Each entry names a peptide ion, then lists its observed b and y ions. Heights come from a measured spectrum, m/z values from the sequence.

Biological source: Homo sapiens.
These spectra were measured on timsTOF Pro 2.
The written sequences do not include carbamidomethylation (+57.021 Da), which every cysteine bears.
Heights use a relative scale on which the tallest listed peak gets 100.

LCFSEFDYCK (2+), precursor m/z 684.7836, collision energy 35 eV
470.207	90	y3+
585.234	81	y4+
732.302	76	y5+
861.345	87	y6+
899.360	32	b7+
948.377	100	y7+
1095.445	76	y8+

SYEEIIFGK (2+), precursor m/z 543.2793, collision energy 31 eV
251.103	57	b2+
351.203	43	y3+
380.145	25	b3+
464.287	46	y4+
577.371	44	y5+
622.272	28	b5+
706.413	15	y6+
735.356	36	b6+
835.456	100	y7+

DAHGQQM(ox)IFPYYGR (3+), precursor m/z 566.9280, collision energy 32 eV
319.138	10	b6++
324.130	18	b3+
328.164	6	y5++
381.152	10	b4+
392.656	15	b7++
395.204	20	y3+
449.198	10	b8++
509.210	21	b5+
558.267	26	y4+
637.269	27	b6+
655.320	100	y5+
784.304	30	b7+
792.375	7	y13++
802.388	23	y6+
897.388	10	b8+
915.472	6	y7+
1044.457	4	b9+

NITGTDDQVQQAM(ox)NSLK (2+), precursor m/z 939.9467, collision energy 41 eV
347.229	100	y3+
461.272	55	y4+
487.251	58	b5+
602.278	47	b6+
608.307	62	y5+
679.344	27	y6+
717.305	36	b7+
807.403	53	y7+
845.364	42	b8+
935.461	32	y8+
944.432	63	b9+
1034.530	80	y9+
1162.589	47	y10+
1277.615	57	y11+
1550.712	68	y14+
1651.759	17	y15+

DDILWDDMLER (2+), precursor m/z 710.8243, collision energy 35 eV
344.145	45	b3+
663.313	27	y5+
778.340	33	y6+
964.419	100	y7+
1077.503	28	y8+